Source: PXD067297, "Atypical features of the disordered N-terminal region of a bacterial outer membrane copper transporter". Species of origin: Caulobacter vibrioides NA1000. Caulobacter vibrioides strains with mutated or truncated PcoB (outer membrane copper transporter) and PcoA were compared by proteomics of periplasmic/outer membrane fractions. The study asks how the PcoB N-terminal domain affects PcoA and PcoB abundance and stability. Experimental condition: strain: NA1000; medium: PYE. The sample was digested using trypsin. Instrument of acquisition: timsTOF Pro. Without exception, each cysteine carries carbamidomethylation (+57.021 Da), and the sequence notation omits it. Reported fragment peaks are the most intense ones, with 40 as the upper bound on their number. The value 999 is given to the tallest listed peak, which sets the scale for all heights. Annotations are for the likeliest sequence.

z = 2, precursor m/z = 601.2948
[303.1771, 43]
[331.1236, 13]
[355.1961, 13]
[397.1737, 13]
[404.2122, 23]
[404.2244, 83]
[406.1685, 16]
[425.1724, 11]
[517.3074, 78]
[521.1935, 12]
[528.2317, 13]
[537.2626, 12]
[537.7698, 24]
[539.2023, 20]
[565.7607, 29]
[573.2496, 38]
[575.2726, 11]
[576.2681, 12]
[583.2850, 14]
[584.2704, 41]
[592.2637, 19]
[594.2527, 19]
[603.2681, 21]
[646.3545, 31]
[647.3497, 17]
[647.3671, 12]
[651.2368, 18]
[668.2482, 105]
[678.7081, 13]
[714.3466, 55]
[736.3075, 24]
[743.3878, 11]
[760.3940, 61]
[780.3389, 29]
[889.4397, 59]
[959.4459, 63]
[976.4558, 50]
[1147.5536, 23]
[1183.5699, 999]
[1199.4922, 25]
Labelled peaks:
mz,ion
303.18,y3 +GAR
404.22,y4 +T
517.31,y5 +L
646.35,y6 +E
760.39,y7 +N
889.44,y8 +E
976.46,y9 +S
537.26,y10++ +P
959.45,y9-NH3
425.17,b4-NH3
539.20,b5-NH3
668.25,b6-NH3
331.12,internal SEN
Leading candidate: QPSENELTGAR, probability 99%
Molecular formula: C48H80N16O20
Calculated monoisotopic mass: 1200.5735 Da
Share of listed intensity explained: 29%
Source protein: NAD(P)H dehydrogenase (quinone) (CCNA_00833, B8H1H5)
Protein's organism: Caulobacter vibrioides
Measured neutral mass: 1200.575 Da
Residues whose order the peaks leave open: G9-R11